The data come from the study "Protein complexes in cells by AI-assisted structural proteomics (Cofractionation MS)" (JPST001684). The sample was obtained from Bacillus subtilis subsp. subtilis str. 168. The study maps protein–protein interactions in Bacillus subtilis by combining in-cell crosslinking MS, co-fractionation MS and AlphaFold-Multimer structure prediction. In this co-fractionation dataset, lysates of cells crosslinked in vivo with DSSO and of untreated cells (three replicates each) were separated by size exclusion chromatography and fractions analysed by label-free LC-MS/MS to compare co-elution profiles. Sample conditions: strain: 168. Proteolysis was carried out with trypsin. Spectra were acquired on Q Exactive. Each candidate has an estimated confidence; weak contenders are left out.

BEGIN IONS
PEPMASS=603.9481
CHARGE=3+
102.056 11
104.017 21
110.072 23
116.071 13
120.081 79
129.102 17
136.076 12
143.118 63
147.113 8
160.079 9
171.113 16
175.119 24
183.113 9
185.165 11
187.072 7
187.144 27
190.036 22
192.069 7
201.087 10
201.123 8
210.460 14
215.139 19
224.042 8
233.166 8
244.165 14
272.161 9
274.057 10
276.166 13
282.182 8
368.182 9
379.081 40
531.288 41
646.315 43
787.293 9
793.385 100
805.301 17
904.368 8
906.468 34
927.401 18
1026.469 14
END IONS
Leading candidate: MTGEGEAEVIFDEQVR
Confidence: 90%
Other possibilities: nothing close
PTMs: none
Elemental formula: C76H120N20O29S
Mass error: -1.4 ppm
Explained intensity: 46%
Backbone bonds with an ion: 6 of 15
From protein: tRNA-specific 2-thiouridylase MnmA (mnmA, O35020)
Protein positions: 321-336
Organism: Bacillus subtilis
Precursor neutral mass: 1808.822 Da
Residues whose order the peaks leave open: M1-E8, E13-V15
Peak assignments:
102.056 → Imm-E
120.081 → Imm-F
175.119 → y1
187.072 → internal-GE
201.087 → internal-EA
531.288 → y4
646.315 → y5
787.293 → b8-H2O
793.385 → y6
805.301 → b8
904.368 → b9
906.468 → y7